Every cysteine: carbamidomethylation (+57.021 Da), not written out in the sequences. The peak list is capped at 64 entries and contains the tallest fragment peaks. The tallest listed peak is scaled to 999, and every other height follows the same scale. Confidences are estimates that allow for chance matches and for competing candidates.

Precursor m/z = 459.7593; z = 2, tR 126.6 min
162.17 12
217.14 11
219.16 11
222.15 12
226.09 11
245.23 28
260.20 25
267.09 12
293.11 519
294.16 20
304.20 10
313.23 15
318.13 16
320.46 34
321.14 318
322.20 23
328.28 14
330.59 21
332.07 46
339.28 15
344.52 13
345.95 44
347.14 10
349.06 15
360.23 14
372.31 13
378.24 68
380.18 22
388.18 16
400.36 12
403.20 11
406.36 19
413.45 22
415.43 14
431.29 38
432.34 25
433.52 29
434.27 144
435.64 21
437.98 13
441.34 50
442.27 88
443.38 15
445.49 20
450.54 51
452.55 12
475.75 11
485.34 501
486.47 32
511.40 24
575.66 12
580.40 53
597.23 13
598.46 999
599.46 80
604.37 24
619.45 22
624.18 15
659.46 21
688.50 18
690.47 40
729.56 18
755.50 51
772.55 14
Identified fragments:
260.20 y(2)
293.11 a(2)
321.14 b(2)
434.27 b(3)
485.34 y(4)
486.47 y(4) isotope
580.40 y(5)-H2O
598.46 y(5)
599.46 y(5) isotope
659.46 b(5)
755.50 b(6)-NH3
Best hit: (+26.02)-YMLPQLK
Posterior probability: 0.50
Alternatives: something unlisted (0.50)
Neutral mass: 917.504 Da

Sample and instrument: Biological source: Bacillus subtilis subsp. subtilis str. 168. Conditions of this sample: strain: 168 trp+; material: cells; extract: trypsin digest; method: LTQ Orbitrap Elite, CID. Digest: trypsin. Fragmentation method: CID. Fragments were measured at unit resolution, so match them within 0.5 m/z.